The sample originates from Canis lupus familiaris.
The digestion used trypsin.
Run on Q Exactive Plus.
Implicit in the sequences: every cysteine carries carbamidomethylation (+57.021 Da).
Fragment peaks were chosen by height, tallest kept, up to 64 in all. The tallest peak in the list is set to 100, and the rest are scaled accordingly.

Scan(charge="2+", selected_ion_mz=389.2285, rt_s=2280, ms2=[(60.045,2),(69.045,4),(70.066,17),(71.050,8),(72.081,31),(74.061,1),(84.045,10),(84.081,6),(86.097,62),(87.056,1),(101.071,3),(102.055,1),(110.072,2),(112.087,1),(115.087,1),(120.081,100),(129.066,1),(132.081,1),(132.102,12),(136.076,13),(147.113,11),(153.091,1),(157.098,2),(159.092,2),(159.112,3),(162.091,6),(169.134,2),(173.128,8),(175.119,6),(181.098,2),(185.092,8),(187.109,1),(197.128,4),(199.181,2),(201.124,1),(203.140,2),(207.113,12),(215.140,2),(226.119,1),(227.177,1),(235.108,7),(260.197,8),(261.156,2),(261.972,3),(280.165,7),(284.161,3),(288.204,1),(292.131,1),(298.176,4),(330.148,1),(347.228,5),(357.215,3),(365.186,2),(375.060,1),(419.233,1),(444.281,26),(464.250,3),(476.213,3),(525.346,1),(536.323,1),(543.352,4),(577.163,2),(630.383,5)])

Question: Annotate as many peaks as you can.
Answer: y1 +K at 147.113; y2 +L at 260.197; y3 +S at 347.228; y4 +P at 444.281; y5 +V at 543.352; y6 +S at 630.383; b2 +FS at 235.108; a2 at 207.113; int. PS-28 at 157.098; int. SV-28 at 159.112; int. VP-28 at 169.134; int. SL-28 at 173.128; int. PS at 185.092; int. SV at 187.109; int. VP at 197.128; int. SL at 201.124; int. PSL-18 at 280.165; int. SVP at 284.161; int. PSL at 298.176; Imm-S at 60.045; Imm-P at 70.066; Imm-V at 72.081; Imm-K-17 at 84.081; Imm-L/I at 86.097; Imm-F at 120.081

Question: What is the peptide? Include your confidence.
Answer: FSVPSLK
ID confidence: 99%

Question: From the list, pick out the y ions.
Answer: y1, y2, y3, y4, y5 and y6.

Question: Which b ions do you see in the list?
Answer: b2.